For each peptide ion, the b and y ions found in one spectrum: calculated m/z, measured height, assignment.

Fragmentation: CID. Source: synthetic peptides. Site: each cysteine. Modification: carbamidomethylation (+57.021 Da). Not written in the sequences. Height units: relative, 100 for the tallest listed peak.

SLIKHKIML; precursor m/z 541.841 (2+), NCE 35
201.123 8 b2
263.142 15 y2
314.207 4 b3
354.232 2 b6^2+
376.226 8 y3
385.241 3 y6^2+
410.774 13 b7^2+
442.302 25 b4
476.294 100 b8^2+
498.325 3 y8^2+
504.321 7 y4
641.380 27 y5
707.456 10 b6
769.475 15 y6
820.540 21 b7
882.559 7 y7
951.581 2 b8

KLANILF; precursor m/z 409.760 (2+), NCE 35
166.086 48 y1
279.170 6 y2
313.223 6 b3
327.221 32 b6^2+
392.254 7 y3
427.266 3 b4
506.297 2 y4
540.350 18 b5
577.334 2 y5
653.434 100 b6

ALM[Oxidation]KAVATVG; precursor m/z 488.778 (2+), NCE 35
175.108 14 y2
185.128 3 b2
276.155 13 y3
332.164 4 b3
347.193 33 y4
396.718 3 y8^2+
401.728 23 b8^2+
446.261 9 y5
451.262 100 b9^2+
453.260 3 y9^2+
460.259 7 b4
531.296 4 b5
630.364 51 b6
645.393 4 y7
701.401 19 b7
792.428 12 y8
802.449 38 b8

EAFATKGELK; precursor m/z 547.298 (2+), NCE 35
201.087 13 b2
260.197 54 y2
287.682 4 y5^2+
338.205 5 y6^2+
348.155 14 b3
353.182 2 b7^2+
373.724 25 y7^2+
389.239 35 y3
417.703 5 b8^2+
419.193 5 b4
446.261 5 y4
447.258 100 y8^2+
474.245 6 b9^2+
482.777 37 y9^2+
520.240 18 b5
574.356 67 y5
648.335 2 b6
675.404 92 y6
705.357 24 b7
746.441 69 y7
834.399 41 b8
893.509 42 y8
947.483 39 b9
964.546 3 y9

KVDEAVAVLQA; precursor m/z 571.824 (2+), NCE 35
218.114 8 y2
228.171 1 b2
272.142 1 b5^2+
331.198 31 y3
343.198 2 b3
357.195 2 b7^2+
406.729 10 b8^2+
430.266 9 y4
463.271 28 b9^2+
472.240 10 b4
501.303 32 y5
527.301 25 b10^2+
543.277 25 b5
600.372 8 y6
642.346 38 b6
671.409 4 y7
713.383 21 b7
800.451 4 y8
812.451 100 b8
915.478 6 y9
925.535 32 b9

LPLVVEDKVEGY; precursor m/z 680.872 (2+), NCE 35
211.144 11 b2
239.103 9 y2
324.228 11 b3
368.145 8 y3
420.193 2 y7^2+
423.297 30 b4
447.768 3 b8^2+
467.214 3 y4
469.727 4 y8^2+
497.303 4 b9^2+
519.261 1 y9^2+
522.365 25 b5
561.824 35 b10^2+
575.803 8 y10^2+
590.335 12 b11^2+
595.309 13 y5
624.330 66 y11^2+
651.408 19 b6
710.336 26 y6
766.435 13 b7
839.378 56 y7
894.529 10 b8
938.447 100 y8
993.598 39 b9
1037.515 42 y9
1122.641 39 b10
1150.599 22 y10
1179.662 9 b11
1247.652 5 y11

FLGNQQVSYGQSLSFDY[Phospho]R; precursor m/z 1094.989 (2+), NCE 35
418.149 26 y2
432.224 2 b4
533.176 14 y3
560.283 6 b5
658.271 2 y10^2+
680.244 16 y4
688.341 6 b6
751.322 1 y12^2+
767.276 66 y5
787.410 16 b7
815.351 1 y13^2+
874.442 7 b8
879.380 4 y14^2+
880.360 14 y6
936.402 6 y15^2+
964.912 31 y16^2+
967.392 47 y7
1021.454 15 y17^2+
1037.505 24 b9
1152.472 71 y9
1222.585 12 b11
1309.617 5 b12
1315.535 36 y10
1402.568 100 y11
1422.701 16 b13
1501.636 26 y12
1509.733 4 b14
1629.694 3 y13
1656.802 3 b15
1771.829 8 b16
1928.818 1 y16

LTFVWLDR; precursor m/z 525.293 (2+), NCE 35
175.119 4 y1
215.139 20 b2
290.146 11 y2
344.692 25 y5^2+
362.207 9 b3
403.230 23 y3
418.227 26 y6^2+
461.276 34 b4
468.751 4 y7^2+
589.309 100 y4
647.355 9 b5
688.378 40 y5
760.439 7 b6
835.446 99 y6
875.466 3 b7
936.494 7 y7

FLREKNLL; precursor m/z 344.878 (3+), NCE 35
132.102 17 y1
245.186 2 y2
261.160 6 b2
386.737 39 y6^2+
394.724 7 b6^2+
443.279 100 y7^2+
451.266 100 b7^2+
674.398 4 b5

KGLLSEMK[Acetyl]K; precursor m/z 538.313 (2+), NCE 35
186.124 2 b2
299.208 10 b3
317.218 10 y2
412.292 21 b4
448.259 23 y3
465.260 2 b8^2+
499.324 3 b5
577.301 9 y4
628.366 12 b6
664.333 58 y5
759.407 14 b7
777.417 40 y6
890.502 18 y7
929.512 37 b8
947.523 100 y8